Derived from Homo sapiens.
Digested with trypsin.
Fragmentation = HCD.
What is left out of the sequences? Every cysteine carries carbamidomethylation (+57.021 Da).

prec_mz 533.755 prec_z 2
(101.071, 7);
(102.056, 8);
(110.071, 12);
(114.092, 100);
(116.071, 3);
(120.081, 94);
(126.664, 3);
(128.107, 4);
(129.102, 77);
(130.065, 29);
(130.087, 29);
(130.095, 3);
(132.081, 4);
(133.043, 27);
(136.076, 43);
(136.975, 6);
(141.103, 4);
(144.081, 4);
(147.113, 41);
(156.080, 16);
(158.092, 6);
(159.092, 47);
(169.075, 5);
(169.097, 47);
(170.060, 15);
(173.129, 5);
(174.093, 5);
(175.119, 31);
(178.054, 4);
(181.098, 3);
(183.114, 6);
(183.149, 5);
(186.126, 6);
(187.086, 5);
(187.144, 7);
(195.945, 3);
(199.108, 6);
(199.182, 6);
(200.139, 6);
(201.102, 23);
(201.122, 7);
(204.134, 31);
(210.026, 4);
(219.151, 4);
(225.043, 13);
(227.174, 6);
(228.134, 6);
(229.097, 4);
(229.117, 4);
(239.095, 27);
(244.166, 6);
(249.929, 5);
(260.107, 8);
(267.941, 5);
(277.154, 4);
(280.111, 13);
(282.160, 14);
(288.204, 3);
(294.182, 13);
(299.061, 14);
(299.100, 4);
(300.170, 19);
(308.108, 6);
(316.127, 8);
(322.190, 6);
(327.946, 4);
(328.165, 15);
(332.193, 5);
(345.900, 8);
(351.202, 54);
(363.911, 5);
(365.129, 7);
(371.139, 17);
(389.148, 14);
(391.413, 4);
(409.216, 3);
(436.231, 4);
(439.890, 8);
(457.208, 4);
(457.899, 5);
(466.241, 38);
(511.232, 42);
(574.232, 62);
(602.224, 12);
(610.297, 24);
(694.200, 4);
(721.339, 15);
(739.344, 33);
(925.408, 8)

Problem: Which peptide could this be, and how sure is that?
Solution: (+42.01)-VWEVCFGK
Probability correct: 0.99

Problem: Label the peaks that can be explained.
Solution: immonium E = 102.056; a1 = 114.092; immonium F = 120.081; y1-H2O = 129.102; y1-NH3 = 130.087; immonium C(cam) = 133.043; y1 = 147.113; immonium W = 159.092; internal-EV-CO = 201.122; y2 = 204.134; internal-EV = 229.117; internal-VC = 260.107; internal-CF-CO = 280.111; a2 = 300.170; internal-CF = 308.108; internal-WE = 316.127; b2 = 328.165; y3 = 351.202; internal-CFG = 365.129; internal-EVC-H2O = 371.139; internal-EVC = 389.148; b3 = 457.208; y4 = 511.232; y5 = 610.297; y6-H2O = 721.339; y6 = 739.344